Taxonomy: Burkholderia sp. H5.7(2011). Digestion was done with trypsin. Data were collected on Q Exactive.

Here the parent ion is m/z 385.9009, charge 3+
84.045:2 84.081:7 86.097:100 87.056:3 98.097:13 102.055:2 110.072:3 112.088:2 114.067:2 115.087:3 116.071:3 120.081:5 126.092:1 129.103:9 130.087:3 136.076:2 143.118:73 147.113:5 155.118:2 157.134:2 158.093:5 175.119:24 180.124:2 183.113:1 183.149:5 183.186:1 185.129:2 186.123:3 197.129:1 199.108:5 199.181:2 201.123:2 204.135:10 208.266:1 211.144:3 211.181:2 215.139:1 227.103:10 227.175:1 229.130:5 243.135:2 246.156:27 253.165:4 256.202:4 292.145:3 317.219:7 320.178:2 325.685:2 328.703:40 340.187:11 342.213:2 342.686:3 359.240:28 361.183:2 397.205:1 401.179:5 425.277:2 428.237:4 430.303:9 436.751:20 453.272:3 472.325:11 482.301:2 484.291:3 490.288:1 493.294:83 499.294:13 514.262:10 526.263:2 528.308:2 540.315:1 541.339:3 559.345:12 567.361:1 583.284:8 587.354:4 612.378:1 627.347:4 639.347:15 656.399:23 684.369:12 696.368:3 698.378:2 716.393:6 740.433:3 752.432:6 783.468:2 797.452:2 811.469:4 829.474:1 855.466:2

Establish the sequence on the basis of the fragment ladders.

The precursor at m/z 385.9009, charge 3+, has a neutral mass of 1154.681 Da.

y series, read from the C-terminus, beginning at water plus a proton (19.018):
y1 175.119: +156.101 = R
y2 246.156: +71.037 = A
y3 359.240: +113.084 = L/I
y4 472.325: +113.085 = L/I
y5 587.354: +115.029 = D
y6 716.393: +129.039 = E
Gap from the last y ion to MH+: 439.30 = an unassigned stretch

For the b series, read from the N-terminus and start from a proton (1.007):
b(n) 684.369: +683.362 = an unassigned stretch
b(n) 797.452: +113.083 = L/I
Subtracting water and the last b ion from MH+: 340.23 = an unassigned stretch

Sequence with mass gaps: (439.30 Da)EDLLAR. Any L could be I.

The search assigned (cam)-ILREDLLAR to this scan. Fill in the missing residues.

439.30 Da is (cam)-ILR, whose residues add up to 439.291.
Its calculated mass is 1154.677 Da, and the precursor gives 1154.681.

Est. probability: 85%
Annotated peaks:
- Imm-E-H2O, 84.045
- Imm-L/I, 86.097
- Imm-E, 102.055
- Imm-R-NH3, 112.088
- a1, 143.118
- int(LA-CO), 157.134
- y1-NH3, 158.093
- y1, 175.119
- y3(2+), 180.124
- int(LA), 185.129
- int(LL-CO), 199.181
- int(LL), 227.175
- y2-NH3, 229.130
- y2, 246.156
- a2, 256.202
- y3-NH3, 342.213
- b5(2+), 342.686
- y3, 359.240
- int(RED), 401.179
- y7-NH3(2+), 428.237
- y7(2+), 436.751
- y4, 472.325
- y8-H2O(2+), 484.291
- y8(2+), 493.294
- int(LRED), 514.262
- y5, 587.354
- b5, 684.369
- y6-H2O, 698.378
- y6, 716.393
- b6, 797.452
- y7-NH3, 855.466